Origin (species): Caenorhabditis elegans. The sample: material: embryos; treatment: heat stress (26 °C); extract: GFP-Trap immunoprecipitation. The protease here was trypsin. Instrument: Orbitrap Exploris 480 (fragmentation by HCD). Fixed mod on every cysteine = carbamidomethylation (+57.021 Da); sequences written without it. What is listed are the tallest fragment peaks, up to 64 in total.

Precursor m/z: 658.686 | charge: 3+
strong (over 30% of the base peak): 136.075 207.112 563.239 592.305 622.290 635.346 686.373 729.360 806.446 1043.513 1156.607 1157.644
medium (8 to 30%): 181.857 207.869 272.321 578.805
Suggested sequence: YAQGALTLLNSLHASGTTR
ID confidence: high, 90%
Bond coverage: 6 of 18
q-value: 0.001
Protein's organism: Caenorhabditis elegans
Measured neutral mass: 1973.036 Da
Order not shown by the fragments: Y1-Q3, G4-T7, N10-L12, A14-R19
Peak annotations: imm Y at 136.075 | a2 at 207.112 | y11^2+ at 578.805 | y6 at 592.305 | y12^2+ at 635.346 | y7 at 729.360 | y16^2+ at 806.446 | y10 at 1043.513 | y11 at 1156.607